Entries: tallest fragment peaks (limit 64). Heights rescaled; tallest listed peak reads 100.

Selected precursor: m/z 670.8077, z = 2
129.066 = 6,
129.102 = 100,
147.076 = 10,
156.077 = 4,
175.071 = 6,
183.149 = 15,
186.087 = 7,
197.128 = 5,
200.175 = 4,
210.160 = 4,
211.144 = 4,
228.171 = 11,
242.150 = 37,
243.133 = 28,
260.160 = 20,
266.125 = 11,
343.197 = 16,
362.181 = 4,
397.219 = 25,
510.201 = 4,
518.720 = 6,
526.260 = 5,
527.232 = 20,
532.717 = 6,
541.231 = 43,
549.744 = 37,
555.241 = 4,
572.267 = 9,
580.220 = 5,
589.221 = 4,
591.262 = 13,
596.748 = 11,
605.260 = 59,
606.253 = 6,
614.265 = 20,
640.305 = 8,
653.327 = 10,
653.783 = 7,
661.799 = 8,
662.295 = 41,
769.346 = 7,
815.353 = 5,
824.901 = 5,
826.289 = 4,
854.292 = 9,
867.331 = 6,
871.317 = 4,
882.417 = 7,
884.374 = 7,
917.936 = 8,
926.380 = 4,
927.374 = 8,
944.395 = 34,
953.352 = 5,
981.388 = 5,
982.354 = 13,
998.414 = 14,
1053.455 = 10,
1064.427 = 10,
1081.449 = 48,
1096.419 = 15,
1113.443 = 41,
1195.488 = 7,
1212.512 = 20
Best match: KVDNDENEHQL (near certain)
Modifications: none | Chemical formula: C54H85N17O23 | Theoretical neutral mass: 1339.6004 Da | Error: +0.3 ppm | Intensity explained: 63% | Source protein: Nucleophosmin (NPM1, P06748) | Residues: 32-42 | Species: Homo sapiens
Peak assignments:
  200.175 a2
  210.160 b2-18
  211.144 b2-17
  228.171 b2
  242.150 y2-18
  243.133 y2-17
  260.160 y2
  266.125 HQ internal
  343.197 b3
  397.219 y3
  526.260 y4
  532.717 b9-17^2
  541.231 b9^2
  555.241 b5-17
  572.267 b5
  596.748 b10-17^2
  605.260 b10^2
  640.305 y5
  661.799 p-18^2
  662.295 p-17^2
  769.346 y6
  815.353 b7
  884.374 y7
  926.380 b8-18
  927.374 b8-17
  944.395 b8
  981.388 y8-17
  998.414 y8
  1053.455 a9
  1064.427 b9-17
  1081.449 b9
  1096.419 y9-17
  1113.443 y9
  1195.488 y10-17
  1212.512 y10

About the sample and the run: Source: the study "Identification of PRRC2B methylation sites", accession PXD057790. This one is from Homo sapiens. Conditions of this sample: strain: HEK 293T; extract: chymotrypsin digest. Enzyme used for proteolysis: chymotrypsin. Run on Q Exactive, fragmented with HCD.